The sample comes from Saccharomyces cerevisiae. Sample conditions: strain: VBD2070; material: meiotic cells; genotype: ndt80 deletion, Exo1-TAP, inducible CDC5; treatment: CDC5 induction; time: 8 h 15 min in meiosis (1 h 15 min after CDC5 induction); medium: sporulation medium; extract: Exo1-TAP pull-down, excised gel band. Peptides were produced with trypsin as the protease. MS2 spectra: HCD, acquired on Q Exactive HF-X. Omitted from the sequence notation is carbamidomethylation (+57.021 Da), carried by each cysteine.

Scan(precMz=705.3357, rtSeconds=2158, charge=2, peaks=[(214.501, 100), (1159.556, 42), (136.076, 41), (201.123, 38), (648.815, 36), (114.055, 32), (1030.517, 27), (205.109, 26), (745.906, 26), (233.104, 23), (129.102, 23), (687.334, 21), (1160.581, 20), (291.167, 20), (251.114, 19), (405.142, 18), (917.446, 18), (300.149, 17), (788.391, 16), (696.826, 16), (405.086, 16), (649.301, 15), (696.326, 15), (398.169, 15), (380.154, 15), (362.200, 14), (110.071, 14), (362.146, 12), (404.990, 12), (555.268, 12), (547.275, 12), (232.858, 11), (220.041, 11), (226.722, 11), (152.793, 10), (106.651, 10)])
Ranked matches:
  [+42.0106]-AHELELEEQNR (70%)
  another sequence or form (30%)
Peak labels: y6 788.391; y7 917.446; y8 1030.517; y9 1159.556; y10 2+ 648.815; b1 114.055; b2 251.114; b3 380.154; b2-H2O 233.104; b3-H2O 362.146; precursor-H2O 2+ 696.326; precursor-NH3 2+ 696.826; immonium H 110.071